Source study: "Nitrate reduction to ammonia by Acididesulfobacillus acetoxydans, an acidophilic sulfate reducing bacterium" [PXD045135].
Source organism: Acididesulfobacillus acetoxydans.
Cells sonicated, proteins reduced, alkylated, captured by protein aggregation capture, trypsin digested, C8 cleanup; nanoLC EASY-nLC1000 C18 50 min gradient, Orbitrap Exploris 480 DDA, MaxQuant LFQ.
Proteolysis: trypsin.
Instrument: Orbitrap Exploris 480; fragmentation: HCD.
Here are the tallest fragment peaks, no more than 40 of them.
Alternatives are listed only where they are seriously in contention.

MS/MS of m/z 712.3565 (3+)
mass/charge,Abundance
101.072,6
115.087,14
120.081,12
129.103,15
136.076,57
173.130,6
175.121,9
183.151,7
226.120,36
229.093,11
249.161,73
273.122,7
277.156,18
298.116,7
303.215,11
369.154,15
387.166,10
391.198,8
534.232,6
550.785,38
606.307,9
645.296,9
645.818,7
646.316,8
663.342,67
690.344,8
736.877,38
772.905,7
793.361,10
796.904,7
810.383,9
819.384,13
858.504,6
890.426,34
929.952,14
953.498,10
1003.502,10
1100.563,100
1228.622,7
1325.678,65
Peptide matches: {"YINNSAFPQPLAEEEEKR": "99%"}
PTMs: none; Formula: C94H143N25O32; Theoretical neutral mass: 2134.0331 Da; Explained intensity: 86%; Bond coverage: 12 of 17; Protein's organism: Acididesulfobacillus acetoxydans; Measured neutral mass: 2134.048 Da; Residues whose order the peaks leave open: Y1-I2, N4-A6
Labelled peaks: 101.072 imm(Q), 120.081 imm(F), 136.076 imm(Y), 175.121 y1, 226.120 internal PQ, 229.093 internal NN, 249.161 a2, 273.122 internal NSA, 277.156 b2, 303.215 y2, 387.166 internal NNSA, 391.198 b3, 550.785 y9^2, 606.307 y10-NH3^2, 645.296 b6-H2O, 663.342 y11^2, 690.344 y5, 736.877 y12^2, 793.361 b7-NH3, 810.383 b7, 819.384 y6, 890.426 y7, 929.952 y16^2, 1003.502 y8, 1100.563 y9, 1228.622 y10, 1325.678 y11